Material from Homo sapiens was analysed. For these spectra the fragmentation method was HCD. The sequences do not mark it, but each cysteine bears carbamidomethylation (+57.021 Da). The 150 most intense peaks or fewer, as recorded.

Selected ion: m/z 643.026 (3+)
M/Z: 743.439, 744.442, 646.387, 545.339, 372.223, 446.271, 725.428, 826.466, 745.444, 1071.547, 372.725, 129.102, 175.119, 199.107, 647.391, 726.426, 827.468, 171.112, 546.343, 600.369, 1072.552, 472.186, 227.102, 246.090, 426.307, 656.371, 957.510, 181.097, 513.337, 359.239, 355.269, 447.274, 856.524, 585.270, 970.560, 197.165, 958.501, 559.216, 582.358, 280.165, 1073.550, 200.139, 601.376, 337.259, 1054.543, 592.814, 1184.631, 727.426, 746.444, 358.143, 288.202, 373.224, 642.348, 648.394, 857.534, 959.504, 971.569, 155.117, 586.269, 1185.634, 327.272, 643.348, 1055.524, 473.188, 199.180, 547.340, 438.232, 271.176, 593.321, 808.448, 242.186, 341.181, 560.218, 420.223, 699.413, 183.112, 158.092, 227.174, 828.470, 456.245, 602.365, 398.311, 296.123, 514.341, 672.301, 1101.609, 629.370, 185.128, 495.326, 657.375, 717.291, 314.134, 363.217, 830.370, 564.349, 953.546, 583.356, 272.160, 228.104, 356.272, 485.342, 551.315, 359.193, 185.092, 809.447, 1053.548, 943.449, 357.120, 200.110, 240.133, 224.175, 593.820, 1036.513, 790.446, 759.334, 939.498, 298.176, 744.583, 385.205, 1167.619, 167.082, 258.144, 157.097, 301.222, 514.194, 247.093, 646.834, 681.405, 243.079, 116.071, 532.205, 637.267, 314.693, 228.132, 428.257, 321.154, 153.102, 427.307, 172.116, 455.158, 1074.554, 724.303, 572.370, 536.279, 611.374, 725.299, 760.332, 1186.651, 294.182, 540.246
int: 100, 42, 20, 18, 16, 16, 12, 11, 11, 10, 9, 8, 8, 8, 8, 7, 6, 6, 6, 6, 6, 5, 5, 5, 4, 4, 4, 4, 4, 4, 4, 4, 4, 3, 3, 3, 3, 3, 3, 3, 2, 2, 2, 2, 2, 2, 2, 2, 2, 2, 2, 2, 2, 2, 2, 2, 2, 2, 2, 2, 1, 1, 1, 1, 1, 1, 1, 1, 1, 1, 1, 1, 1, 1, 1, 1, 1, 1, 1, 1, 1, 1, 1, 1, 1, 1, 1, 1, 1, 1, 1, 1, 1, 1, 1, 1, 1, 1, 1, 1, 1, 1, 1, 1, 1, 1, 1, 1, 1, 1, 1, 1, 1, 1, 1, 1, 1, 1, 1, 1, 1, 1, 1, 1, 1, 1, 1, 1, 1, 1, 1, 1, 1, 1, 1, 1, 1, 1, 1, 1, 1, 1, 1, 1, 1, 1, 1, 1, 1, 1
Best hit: KIIASSPEMNLPTVSALR
Conf.: 99%
Modifications: none
Elemental formula: C84H147N23O26S
Protein: Pyrroline-5-carboxylate reductase 2 (PYCR2, Q96C36)
Residues: 29-46
Order taken from the database: K1-I2, P7-E8
Peaks accounted for: 175.12: y1 | 288.20: y2 | 359.24: y3 | 446.27: y4 | 545.34: y5 | 646.39: y6 | 743.44: y7 | 372.22: y7^2 | 856.52: y8 | 970.56: y9 | 1101.61: y10 | 242.19: b2 | 355.27: b3 | 426.31: b4 | 513.34: b5 | 600.37: b6 | 826.47: b8 | 957.51: b9 | 1071.55: b10 | 536.28: b10^2 | 1184.63: b11 | 592.81: b11^2 | 158.09: y1-17 | 271.18: y2-17 | 428.26: y4-18 | 314.69: y6-18^2 | 725.43: y7-18 | 363.22: y7-18^2 | 953.55: y9-17 | 224.18: b2-18 | 337.26: b3-18 | 495.33: b5-18 | 582.36: b6-18 | 808.45: b8-18 | 939.50: b9-18 | 327.27: a3 | 398.31: a4 | 485.34: a5 | 157.10: internal SP-28 | 167.08: internal SP-18 | 171.11: internal PT-28 | 181.10: internal PT-18 | 185.09: internal SP | 185.13: internal IA | 199.11: internal PT | 199.18: internal II-28 | 200.14: internal NL-28 | 227.10: internal PE | 227.17: internal II | 228.13: internal NL | 240.13: internal VSA-18 | 246.09: internal MN | 258.14: internal VSA | 272.16: internal IAS | 280.17: internal PTV-18 | 296.12: internal SPE-18 | 298.18: internal PTV | 314.13: internal SPE | 358.14: internal PEM | 359.19: internal IASS | 385.21: internal PTVS | 456.25: internal PTVSA | 472.19: internal PEMN | 585.27: internal PEMNL | 172.12: internal PT-28 iso1 | 200.11: internal PT iso1 | 228.10: internal PE iso1 | 247.09: internal MN iso1 | 356.27: b3 iso1 | 372.73: y7^2 iso1 | 373.22: y7^2 iso2 | 427.31: b4 iso1 | 447.27: y4 iso1 | 473.19: internal PEMN iso1 | 514.34: b5 iso1 | 546.34: y5 iso1 | 583.36: b6-18 iso1 | 586.27: internal PEMNL iso1 | 593.32: b11^2 iso1 | 593.82: b11^2 iso2 | 601.38: b6 iso1 | 647.39: y6 iso1 | 648.39: y6 iso2 | 726.43: y7-18 iso1 | 727.43: y7-18 iso2 | 744.44: y7 iso1 | 745.44: y7 iso2 | 746.44: y7 iso3 | 809.45: b8-18 iso1 | 827.47: b8 iso1 | 828.47: b8 iso2 | 857.53: y8 iso1 | 971.57: y9 iso1 | 1072.55: b10 iso1 | 1073.55: b10 iso2 | 1074.55: b10 iso3 | 1185.63: b11 iso1